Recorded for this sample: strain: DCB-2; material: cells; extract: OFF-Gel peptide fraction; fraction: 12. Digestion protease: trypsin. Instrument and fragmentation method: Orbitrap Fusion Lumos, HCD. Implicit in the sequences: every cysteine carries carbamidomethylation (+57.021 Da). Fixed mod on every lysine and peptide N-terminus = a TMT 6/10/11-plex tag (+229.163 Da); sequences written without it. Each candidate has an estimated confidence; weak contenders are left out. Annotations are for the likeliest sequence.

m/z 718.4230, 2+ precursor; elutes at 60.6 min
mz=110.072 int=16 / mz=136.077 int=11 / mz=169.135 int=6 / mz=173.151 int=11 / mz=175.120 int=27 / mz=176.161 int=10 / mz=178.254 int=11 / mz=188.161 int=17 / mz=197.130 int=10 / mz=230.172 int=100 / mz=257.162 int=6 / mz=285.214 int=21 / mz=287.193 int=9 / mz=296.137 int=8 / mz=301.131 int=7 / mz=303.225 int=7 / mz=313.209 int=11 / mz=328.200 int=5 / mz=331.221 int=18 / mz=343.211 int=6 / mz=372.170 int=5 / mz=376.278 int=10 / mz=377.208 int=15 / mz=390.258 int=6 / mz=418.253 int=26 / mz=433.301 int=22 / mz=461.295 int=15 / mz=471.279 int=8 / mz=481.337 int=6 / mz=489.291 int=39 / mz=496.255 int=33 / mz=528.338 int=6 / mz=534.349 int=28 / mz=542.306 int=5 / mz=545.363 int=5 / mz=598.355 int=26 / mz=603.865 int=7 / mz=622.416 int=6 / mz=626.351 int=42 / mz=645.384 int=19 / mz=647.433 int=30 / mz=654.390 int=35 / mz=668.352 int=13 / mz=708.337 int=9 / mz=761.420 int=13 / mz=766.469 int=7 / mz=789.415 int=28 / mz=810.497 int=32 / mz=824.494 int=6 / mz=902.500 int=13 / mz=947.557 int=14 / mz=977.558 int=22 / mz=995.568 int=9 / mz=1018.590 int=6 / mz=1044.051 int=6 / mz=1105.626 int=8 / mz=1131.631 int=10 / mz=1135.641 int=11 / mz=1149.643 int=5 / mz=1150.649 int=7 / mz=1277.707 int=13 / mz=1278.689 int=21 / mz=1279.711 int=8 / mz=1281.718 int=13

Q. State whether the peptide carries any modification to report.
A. No modifications to list.

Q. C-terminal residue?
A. K = lysine.

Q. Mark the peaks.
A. 376.278 y1, 433.301 y2, 534.349 y3, 647.433 y4, 810.497 y5, 947.557 y6, 1018.590 y7, 1105.626 y8, 331.221 b1, 418.253 b2, 489.291 b3, 626.351 b4, 789.415 b5, 902.500 b6, 471.279 b3-18, 303.225 a1, 390.258 a2, 461.295 a3, 598.355 a4, 761.420 a5, 296.137 int SAH, 372.170 int AHY, 110.072 Imm-H, 136.077 Imm-Y, 230.172 cleaved tag

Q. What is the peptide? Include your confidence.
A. TSAHYLTGK
How sure: confident

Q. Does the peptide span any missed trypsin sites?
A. No site was missed.

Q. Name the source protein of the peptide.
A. Putative competence-damage inducible protein (cinA, B8G081), residues 20 to 28.